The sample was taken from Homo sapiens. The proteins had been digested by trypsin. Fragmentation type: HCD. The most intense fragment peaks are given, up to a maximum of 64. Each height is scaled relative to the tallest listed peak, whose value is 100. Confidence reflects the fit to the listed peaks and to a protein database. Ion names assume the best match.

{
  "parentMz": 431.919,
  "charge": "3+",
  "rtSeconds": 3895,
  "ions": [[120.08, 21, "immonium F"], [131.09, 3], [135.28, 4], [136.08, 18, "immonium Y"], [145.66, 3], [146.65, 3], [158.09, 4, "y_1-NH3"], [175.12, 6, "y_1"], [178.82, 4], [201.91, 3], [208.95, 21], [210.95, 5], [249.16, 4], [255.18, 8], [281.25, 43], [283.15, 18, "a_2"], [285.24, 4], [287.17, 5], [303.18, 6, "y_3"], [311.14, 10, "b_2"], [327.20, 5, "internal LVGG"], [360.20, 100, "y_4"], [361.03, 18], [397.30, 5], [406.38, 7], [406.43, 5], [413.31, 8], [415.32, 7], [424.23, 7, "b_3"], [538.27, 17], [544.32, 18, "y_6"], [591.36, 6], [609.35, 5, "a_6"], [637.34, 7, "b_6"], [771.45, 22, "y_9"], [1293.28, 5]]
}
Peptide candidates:
1. FYLVGGLLAGGAR	0.99
Modified residues: none
Organism: Homo sapiens
Stretches of unproven order: F1-Y2, L8-A9, G11-A12